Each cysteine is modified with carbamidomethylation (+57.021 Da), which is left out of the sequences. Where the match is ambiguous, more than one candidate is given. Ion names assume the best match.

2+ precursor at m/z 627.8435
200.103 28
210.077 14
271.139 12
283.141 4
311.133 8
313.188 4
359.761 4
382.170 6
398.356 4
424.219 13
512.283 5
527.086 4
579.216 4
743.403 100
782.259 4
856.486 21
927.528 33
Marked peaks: -
Leading candidate: none found
Neutral mass: 1253.672 Da

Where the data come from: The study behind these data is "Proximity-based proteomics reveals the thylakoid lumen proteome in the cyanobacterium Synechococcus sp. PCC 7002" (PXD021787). Organisms in this study: Synechococcus sp. and Picosynechococcus sp. PCC 7002. Sample details: strain: PCC 7002; material: cells; medium: A+ medium, 37 °C, continuous light; treatment: biotin-phenol 2.5 mM 30 min then H2O2 10 mM 1 min (APEX2 labelling); extract: streptavidin enrichment of biotinylated proteins, on-bead trypsin digest. Digested with trypsin. Recorded on Q Exactive HF-X. Multiply charged fragments may be listed at their singly charged m/z, since the data were charge-deconvoluted.